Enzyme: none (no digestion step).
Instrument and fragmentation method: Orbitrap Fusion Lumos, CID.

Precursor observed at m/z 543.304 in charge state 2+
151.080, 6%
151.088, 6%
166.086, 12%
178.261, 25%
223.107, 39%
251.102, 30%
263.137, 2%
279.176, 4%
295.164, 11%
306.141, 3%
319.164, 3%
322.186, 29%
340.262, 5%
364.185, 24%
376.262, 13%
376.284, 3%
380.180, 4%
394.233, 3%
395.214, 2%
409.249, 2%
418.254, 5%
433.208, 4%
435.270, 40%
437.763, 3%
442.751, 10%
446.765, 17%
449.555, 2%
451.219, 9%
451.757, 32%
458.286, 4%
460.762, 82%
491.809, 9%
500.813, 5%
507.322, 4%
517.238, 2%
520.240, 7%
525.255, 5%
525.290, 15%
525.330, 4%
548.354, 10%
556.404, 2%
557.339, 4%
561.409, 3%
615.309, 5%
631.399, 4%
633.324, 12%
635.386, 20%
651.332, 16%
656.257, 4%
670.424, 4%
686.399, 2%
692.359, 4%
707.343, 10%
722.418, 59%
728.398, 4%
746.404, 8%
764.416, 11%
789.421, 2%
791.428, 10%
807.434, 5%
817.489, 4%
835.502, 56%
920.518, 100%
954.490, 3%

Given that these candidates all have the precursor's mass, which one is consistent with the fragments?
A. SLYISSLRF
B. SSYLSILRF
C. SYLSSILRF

C

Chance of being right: 99%
Fragment matches:
ion	m/z
y1	166.086
a2	223.107
b2	251.102
y2	322.186
b3	364.185
y7-H2O++	409.249
y7++	418.254
b4-H2O	433.208
y3	435.270
b4	451.219
b8-H2O++	451.757
b8++	460.762
b5-H2O	520.240
y4	548.354
b6-H2O	633.324
y5	635.386
b6	651.332
y6	722.418
b7-H2O	746.404
b7	764.416
y7-H2O	817.489
y7	835.502
b8	920.518